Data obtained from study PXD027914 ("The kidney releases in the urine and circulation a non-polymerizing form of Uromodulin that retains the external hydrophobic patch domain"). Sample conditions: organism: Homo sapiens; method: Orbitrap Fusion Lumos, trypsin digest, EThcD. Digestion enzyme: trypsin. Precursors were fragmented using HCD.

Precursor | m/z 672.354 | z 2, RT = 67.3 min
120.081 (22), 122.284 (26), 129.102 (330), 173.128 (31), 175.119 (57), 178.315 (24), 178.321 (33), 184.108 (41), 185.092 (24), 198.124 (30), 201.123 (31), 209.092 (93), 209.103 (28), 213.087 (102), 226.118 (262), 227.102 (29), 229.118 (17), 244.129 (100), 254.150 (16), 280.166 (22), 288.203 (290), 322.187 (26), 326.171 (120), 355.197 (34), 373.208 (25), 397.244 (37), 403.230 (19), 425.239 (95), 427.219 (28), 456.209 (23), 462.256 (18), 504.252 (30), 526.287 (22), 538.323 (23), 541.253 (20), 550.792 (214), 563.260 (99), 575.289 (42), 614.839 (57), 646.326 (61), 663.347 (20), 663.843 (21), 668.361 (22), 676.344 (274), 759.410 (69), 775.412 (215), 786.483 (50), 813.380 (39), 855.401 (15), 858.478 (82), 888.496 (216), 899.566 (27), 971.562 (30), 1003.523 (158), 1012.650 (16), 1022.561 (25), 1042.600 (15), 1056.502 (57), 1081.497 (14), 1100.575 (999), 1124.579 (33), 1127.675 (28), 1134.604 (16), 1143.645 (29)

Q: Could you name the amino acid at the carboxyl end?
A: Arginine, written R.

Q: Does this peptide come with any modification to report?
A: Yes, it carries carbamidomethylation on C8.

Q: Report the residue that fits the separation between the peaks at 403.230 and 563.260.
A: A difference of 160.030 is observed; it matches cysteine (C) with carbamidomethylation, residue mass 160.031.

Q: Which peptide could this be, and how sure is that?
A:
* DKPDLVIC[Carbamidomethyl]DLR (near certain)

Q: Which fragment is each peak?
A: 175.12 y1 | 288.20 y2 | 403.23 y3 | 563.26 y4 | 676.34 y5 | 775.41 y6 | 888.50 y7 | 1003.52 y8 | 1100.58 y9 | 550.79 y9++ | 614.84 y10++ | 244.13 b2 | 456.21 b4 | 668.36 b6 | 1056.50 b9 | 226.12 b2-H2O | 227.10 b2-NH3 | 326.17 b6-NH3++ | 663.35 parent-H2O++ | 663.84 parent-NH3++ | 185.09 int PD-CO | 201.12 int DL-CO | 213.09 int PD | 229.12 int DL | 425.24 int PDLV | 538.32 int PDLVI

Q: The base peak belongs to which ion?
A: The peak at m/z 1100.575 comes from y9, that is, the last 9 residues (PDLVICDLR), charge 1+.